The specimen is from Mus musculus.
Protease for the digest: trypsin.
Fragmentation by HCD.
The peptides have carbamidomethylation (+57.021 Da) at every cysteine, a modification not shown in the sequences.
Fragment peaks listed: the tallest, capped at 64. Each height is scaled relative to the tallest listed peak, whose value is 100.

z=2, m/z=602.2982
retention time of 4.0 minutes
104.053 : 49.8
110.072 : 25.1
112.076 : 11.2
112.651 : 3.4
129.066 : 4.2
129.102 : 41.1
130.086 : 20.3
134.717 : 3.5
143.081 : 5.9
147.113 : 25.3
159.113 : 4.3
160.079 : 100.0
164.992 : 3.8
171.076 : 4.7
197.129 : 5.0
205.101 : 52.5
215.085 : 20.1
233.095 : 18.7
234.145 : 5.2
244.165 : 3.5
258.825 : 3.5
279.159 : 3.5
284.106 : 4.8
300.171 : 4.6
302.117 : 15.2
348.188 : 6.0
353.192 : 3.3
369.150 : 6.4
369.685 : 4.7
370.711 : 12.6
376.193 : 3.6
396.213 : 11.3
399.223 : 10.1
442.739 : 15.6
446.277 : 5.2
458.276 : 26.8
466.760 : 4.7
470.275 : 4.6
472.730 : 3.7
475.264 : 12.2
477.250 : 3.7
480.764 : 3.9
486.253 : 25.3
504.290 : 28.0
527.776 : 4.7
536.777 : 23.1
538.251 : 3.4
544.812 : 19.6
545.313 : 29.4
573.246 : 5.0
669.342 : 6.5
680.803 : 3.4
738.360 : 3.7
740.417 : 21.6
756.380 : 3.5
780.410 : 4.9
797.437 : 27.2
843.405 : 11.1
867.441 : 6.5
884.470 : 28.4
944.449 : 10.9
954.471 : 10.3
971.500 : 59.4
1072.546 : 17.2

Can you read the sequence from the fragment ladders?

The precursor has m/z 602.2982 and charge 2+, which gives a neutral mass of 1202.582 Da.

y series, C-terminal end first, starting from the mass of water plus a proton (19.018):
y1 147.113: +128.095 = K
y2 234.145: +87.032 = S
y3 348.188: +114.043 = N
y4 504.290: +156.102 = R
y6 740.417: +236.127 = perhaps H + V (order unknown)
y7 797.437: +57.020 = G
y8 884.470: +87.033 = S
y9 971.500: +87.030 = S
y10 1072.546: +101.046 = T
Final y -> MH+: 131.04 = M

What the steps support is MTSSG[236.127]RNSK; they leave the rest open.

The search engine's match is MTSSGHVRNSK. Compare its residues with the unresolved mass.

HV accounts for the 236.127 gap (calc. 236.127).
Total: 1202.583 Da calculated, 1202.582 Da from the precursor.

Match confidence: very strong, 99%
Peak labels:
y(9)+: 971.500
a(2)+: 205.101
imm(M): 104.053
y(1)-H2O+: 129.102
y(8)+: 884.470
y(4)+: 504.290
y(7)+: 797.437
y(1)+: 147.113
y(9)++: 486.253
imm(H): 110.072
y(10)++: 536.777
y(6)+: 740.417
y(1)-NH3+: 130.086
b(2)-H2O+: 215.085
b(2)+: 233.095
y(10)+: 1072.546
y(8)++: 442.739
b(3)-H2O+: 302.117
y(6)++: 370.711
y(9)-NH3+: 954.471
y(7)++: 399.223
y(8)-NH3+: 867.441
SSGH internal: 369.150
y(3)+: 348.188
y(2)+: 234.145
y(7)-NH3+: 780.410
y(10)-H2O++: 527.776
y(9)-H2O++: 477.250